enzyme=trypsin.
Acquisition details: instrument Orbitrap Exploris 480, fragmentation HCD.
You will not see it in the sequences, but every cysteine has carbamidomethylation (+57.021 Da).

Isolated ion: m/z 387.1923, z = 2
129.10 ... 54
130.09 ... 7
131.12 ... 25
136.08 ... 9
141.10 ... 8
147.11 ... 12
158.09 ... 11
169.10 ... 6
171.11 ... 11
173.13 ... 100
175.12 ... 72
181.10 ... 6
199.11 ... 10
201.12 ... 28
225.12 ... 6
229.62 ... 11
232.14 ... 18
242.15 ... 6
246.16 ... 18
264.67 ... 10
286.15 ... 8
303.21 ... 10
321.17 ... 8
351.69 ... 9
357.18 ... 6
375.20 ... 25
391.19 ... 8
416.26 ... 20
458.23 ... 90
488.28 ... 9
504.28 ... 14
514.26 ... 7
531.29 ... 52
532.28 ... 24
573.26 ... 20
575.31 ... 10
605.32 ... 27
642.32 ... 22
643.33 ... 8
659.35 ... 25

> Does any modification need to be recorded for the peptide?
None to report.

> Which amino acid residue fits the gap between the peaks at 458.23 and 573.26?
Taking the difference yields 115.03, in agreement with aspartate (D), residue mass 115.03.

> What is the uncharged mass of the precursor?
Computed: 772.370 Da. Method: (m/z − 1.00728) × 2.

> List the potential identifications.
SLDPEGR
Certainty: good, 95%

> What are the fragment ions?
y1 (175.12); y2 (232.14); y4 (458.23); y4(2+) (229.62); y5 (573.26); b2 (201.12); y1-17 (158.09); a2 (173.13)

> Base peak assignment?
Identity of m/z 173.13: a2 - the first 2 residues (SL), charge 1+, minus CO.